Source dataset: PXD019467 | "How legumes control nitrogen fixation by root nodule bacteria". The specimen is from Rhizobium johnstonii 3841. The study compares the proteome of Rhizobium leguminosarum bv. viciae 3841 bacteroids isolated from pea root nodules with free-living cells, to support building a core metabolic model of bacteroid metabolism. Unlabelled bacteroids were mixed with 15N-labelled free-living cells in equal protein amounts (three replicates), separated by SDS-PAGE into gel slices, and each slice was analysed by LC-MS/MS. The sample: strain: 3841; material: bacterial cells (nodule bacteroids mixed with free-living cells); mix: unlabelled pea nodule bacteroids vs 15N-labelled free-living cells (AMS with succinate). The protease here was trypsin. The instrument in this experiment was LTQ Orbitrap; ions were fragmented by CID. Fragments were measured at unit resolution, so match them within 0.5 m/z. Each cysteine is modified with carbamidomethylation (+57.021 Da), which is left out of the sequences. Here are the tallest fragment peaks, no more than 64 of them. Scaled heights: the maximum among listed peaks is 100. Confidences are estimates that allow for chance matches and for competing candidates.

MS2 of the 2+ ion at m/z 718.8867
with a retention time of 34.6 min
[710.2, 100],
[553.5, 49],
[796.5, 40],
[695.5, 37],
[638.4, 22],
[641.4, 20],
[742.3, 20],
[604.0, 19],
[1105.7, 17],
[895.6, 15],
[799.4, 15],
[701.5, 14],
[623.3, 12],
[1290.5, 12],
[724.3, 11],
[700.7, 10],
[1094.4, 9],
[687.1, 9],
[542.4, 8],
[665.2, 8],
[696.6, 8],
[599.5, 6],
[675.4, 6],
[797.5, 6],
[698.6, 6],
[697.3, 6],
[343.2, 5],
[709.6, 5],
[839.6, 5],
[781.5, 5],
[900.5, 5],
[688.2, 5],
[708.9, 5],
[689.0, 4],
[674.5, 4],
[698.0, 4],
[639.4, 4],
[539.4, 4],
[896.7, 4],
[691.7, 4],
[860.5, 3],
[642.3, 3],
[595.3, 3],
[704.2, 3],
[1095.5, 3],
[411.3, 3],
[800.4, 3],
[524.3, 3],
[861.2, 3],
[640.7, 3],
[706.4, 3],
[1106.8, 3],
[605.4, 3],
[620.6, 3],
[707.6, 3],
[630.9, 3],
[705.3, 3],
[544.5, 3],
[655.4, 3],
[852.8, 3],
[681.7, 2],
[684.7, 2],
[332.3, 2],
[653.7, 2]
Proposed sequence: DDTPIVTGPPTPVK
Estimated confidence: 0.99
Monoisotopic mass: 1435.7559 Da
Bond coverage: 8 of 13
From protein: 3-mercaptopyruvate sulfurtransferase (sseA, Q1MHU0)
Position in protein: 275-288
Taxon: Rhizobium johnstonii
Neutral mass: 1435.759 Da
Order not fixed by the main ion series: P4-I5, P9-T11, P12-V13
Annotated peaks:
332.3,b3
343.2,y3
411.3,b4-H2O
542.4,b5
553.5,y11(2+)
604.0,y12(2+)
623.3,b6-H2O
638.4,y6
639.4,y6 13C
641.4,b6
642.3,b6 13C
695.5,y7
696.6,y7 13C
710.2,precursor-H2O(2+)
724.3,b7-H2O
742.3,b7
781.5,b8-H2O
796.5,y8
797.5,y8 13C
799.4,b8
800.4,b8 13C
895.6,y9
896.7,y9 13C
1094.4,b11
1095.5,b11 13C
1105.7,y11
1106.8,y11 13C
1290.5,b13